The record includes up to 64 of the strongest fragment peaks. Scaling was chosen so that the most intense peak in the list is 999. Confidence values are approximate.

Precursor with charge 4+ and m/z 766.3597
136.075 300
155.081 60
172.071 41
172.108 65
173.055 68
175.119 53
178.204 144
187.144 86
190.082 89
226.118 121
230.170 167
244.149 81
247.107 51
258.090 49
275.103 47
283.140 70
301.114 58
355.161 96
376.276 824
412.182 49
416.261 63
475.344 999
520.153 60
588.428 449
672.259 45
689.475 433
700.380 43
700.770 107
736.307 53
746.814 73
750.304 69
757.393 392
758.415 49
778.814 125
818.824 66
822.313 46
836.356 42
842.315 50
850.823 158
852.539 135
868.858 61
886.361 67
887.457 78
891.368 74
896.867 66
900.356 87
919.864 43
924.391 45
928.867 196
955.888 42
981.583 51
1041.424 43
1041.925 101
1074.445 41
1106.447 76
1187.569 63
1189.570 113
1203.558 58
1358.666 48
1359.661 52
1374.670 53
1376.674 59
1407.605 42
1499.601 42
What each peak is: Imm-Y = 136.075, int. GP = 155.081, b(2) = 173.055, int. QP = 226.118, cleaved tag = 230.170, int. PC[+57.0215] = 258.090, int. GQP = 283.140, b(3) = 301.114, int. PQE = 355.161, y(1) = 376.276, int. GPQE = 412.182, y(2) = 475.344, int. PC[+57.0215]M[+15.9949]D = 520.153, y(3) = 588.428, y(4) = 689.475, b(14)++ = 822.313, b(15)-NH3++ = 842.315, b(15)++ = 850.823, y(5) = 852.539, b(16)++ = 900.356, b(17)-H2O++ = 919.864, b(17)++ = 928.867, y(6) = 981.583, b(19)++ = 1041.424, b(19)++ iso1 = 1041.925
Potential peptides:
* DGQPC[+57.0215]M[+15.9949]DHDRQTGEGVGPQEYTLVK[+229.1629] (95%)
Mods: carbamidomethylation on C5, oxidation on M6 and a TMT 6/10/11-plex tag on K25; Molecular formula: C124[13C]4H201N36[15N]O46S2; Monoisotopic mass: 3061.4072 Da; Mass error: +0.8 ppm; Bonds covered: 12 of 24; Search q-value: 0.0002; Protein's organism: Mus musculus; Order not fixed by the main ion series: D1-G2, P4-E14, P18-Q19

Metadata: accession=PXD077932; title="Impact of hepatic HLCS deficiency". Sample origin: Mus musculus. Recorded for this sample: run type: fraction series; material: liver; genotype: Hlcs floxed; time: 24 h fasted; tmt mix: eGFP-injected control and iCre-injected Hlcs liver knockout; fraction: 10. Peptides were generated by digestion with trypsin. Tandem mass spectra were obtained on Orbitrap Fusion Lumos by means of HCD fragmentation.